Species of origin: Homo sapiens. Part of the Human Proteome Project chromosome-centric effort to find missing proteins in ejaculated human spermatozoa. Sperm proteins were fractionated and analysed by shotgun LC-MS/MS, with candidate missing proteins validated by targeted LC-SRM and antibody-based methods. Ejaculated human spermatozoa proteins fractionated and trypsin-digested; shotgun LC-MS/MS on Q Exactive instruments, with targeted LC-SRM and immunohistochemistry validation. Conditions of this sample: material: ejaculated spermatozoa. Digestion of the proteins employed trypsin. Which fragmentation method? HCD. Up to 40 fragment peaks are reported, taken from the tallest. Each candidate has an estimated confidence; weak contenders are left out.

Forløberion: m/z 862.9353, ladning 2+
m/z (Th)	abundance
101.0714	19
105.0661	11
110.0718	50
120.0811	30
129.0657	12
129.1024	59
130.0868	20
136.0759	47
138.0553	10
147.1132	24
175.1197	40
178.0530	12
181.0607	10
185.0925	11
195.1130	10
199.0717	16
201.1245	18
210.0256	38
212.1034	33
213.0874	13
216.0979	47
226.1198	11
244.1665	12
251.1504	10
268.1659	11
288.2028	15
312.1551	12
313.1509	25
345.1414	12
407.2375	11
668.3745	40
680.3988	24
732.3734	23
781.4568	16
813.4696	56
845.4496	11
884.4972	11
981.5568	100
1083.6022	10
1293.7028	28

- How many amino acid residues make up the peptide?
  It has 16 residues.

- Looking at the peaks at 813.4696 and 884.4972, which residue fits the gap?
  The interval measures 71.0276 and matches alanine (A), residue mass 71.0371.

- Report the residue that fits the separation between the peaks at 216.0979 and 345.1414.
  gap=129.0435; residue=glutamate (E); residue mass=129.0426

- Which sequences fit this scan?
  SQESPNTPAPPLSMLR
How sure: near certain, 99%

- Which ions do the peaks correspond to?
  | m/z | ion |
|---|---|
| 175.1197 | y1 |
| 288.2028 | y2 |
| 813.4696 | y7 |
| 884.4972 | y8 |
| 981.5568 | y9 |
| 1293.7028 | y12 |
| 216.0979 | b2 |
| 345.1414 | b3 |
| 199.0717 | b2-NH3 |
| 313.1509 | internal PNT |
| 101.0714 | imm. Q |

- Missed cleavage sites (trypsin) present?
  None were missed.

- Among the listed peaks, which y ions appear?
  y1, y2, y7, y8, y9 and y12.

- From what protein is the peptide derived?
  UBX domain-containing protein 11 (UBXN11, Q5T124), residues 385 to 400.

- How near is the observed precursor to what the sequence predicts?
  The error is -0.2 ppm relative to the theoretical m/z of 862.9354.